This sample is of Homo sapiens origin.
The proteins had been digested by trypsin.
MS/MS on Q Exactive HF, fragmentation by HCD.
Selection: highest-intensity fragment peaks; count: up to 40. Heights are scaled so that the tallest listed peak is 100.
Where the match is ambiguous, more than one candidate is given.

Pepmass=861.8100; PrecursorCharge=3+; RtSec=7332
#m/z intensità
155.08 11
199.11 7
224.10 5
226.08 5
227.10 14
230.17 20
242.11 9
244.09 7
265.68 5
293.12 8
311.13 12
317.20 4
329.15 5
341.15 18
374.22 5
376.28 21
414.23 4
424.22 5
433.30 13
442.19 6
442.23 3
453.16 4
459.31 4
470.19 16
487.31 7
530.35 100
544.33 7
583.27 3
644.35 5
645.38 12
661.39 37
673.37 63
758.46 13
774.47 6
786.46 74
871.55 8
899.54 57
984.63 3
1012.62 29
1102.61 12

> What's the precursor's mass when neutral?
It comes to 2582.408 Da, via (m/z − 1.00728) × 3.

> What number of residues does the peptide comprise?
Residue count: 21.

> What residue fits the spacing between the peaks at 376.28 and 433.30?
Peak-to-peak difference 57.02; matches glycine (G), residue mass 57.02.

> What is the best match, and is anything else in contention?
{"(+229.16)-SGLGELILPENEPGSSIMPGK(+229.16)": "very high, 99%"}

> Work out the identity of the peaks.
376.28 [y1] | 433.30 [y2] | 530.35 [y3] | 265.68 [y3(2+)] | 661.39 [y4] | 774.47 [y5] | 1102.61 [y9] | 317.20 [b1] | 374.22 [b2] | 487.31 [b3] | 544.33 [b4] | 673.37 [b5] | 786.46 [b6] | 899.54 [b7] | 1012.62 [b8] | 459.31 [a3] | 645.38 [a5] | 758.46 [a6] | 871.55 [a7] | 984.63 [a8] | 155.08 [internal-PG] | 199.11 [internal-PE-CO] | 224.10 [internal-PGS-H2O] | 226.08 [internal-EN-H2O] | 227.10 [internal-PE] | 242.11 [internal-PGS] | 244.09 [internal-EN] | 329.15 [internal-PGSS] | 341.15 [internal-PEN] | 442.23 [internal-PGSSI] | 470.19 [internal-PENE] | 230.17 [cleaved tag]

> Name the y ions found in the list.
y1, y2, y3, y4, y5 and y9.

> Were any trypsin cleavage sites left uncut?
The peptide contains none.

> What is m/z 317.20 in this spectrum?
At m/z 317.20 the ion is b1, which denotes the first residue (S), charge 1+.